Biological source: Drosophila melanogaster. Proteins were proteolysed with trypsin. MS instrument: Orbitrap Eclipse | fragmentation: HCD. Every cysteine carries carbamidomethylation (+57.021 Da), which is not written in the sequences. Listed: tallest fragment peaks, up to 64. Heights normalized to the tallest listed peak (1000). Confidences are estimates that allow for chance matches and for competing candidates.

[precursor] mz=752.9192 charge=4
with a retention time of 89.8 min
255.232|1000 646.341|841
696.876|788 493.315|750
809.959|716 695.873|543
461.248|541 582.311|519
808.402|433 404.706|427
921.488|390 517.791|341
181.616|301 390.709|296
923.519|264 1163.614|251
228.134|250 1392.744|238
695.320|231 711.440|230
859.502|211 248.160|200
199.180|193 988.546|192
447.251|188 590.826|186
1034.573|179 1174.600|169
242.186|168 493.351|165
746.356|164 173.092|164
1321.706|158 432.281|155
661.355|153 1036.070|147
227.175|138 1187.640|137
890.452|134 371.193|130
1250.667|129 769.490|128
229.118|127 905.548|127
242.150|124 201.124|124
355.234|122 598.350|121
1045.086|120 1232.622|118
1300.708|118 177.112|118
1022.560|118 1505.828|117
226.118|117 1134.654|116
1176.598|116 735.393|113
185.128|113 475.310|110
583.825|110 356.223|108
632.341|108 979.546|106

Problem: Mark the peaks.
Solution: 248.160 = y2 +TK; 432.281 = y4 +IA; 1022.560 = y9; 1250.667 = y11 +LD; 1321.706 = y12 +A; 661.355 = y12²⁺; 1392.744 = y13 +A; 696.876 = y13²⁺; 1505.828 = y14 +I; 809.959 = y15²⁺ +I; 923.519 = y17²⁺ +QV; 695.320 = b6; 808.402 = b7 +L; 404.706 = b7²⁺; 921.488 = b8 +I; 461.248 = b8²⁺; 1034.573 = b9 +L; 517.791 = b9²⁺; 1163.614 = b10 +E; 582.311 = b10²⁺; 646.341 = b11²⁺ +Q; 695.873 = b12²⁺ +V; 173.092 = internal TA; 185.128 = internal IA; 199.180 = internal LI-CO; 201.124 = internal LD-CO; 227.175 = internal LI; 228.134 = internal QV; 229.118 = internal LD; 371.193 = internal LEQ

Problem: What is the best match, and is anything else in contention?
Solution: TGNERHLILEQVIIAALDTARFDIATK (near certain, 99%)

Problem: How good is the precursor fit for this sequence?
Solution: Calculated m/z: 752.9186; error: +0.7 ppm.

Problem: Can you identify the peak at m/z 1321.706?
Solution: What appears at m/z 1321.706 is y12, namely the last 12 residues (ALDTARFDIATK), charge 1+.

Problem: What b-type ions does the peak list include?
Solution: b6, b7, b8, b9, b10, b11 and b12.

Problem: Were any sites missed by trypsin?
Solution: The count is 2, after R5 and R21.